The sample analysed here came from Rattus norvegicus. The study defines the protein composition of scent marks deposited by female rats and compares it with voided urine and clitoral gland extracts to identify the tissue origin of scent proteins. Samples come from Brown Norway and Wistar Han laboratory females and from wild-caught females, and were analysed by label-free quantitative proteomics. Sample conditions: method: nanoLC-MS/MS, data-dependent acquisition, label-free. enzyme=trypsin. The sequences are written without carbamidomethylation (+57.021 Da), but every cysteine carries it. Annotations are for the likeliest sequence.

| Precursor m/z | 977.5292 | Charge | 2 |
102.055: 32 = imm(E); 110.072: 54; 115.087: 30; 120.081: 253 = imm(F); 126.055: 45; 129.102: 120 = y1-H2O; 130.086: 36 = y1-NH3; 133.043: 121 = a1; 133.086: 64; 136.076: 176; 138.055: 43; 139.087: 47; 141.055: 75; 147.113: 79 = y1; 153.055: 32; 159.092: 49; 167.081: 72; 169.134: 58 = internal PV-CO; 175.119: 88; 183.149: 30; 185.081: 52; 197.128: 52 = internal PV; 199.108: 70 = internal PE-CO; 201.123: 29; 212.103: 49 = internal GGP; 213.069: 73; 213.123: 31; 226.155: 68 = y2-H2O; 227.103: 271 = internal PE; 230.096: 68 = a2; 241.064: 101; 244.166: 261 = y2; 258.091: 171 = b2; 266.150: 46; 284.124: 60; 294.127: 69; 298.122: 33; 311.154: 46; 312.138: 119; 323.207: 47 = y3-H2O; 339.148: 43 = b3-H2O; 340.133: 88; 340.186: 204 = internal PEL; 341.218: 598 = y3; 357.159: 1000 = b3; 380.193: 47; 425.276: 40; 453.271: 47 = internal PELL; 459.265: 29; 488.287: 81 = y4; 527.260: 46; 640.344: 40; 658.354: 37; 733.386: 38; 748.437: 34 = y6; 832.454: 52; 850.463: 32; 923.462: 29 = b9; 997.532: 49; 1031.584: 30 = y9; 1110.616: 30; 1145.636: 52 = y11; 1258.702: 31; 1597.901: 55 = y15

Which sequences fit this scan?
CPVPELLGGPSVFIFPPK (prob. 99%)

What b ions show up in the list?
b2, b3 and b9.

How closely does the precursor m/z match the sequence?
Computed m/z 977.5290, giving +0.2 ppm error.

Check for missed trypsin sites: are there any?
No missed sites.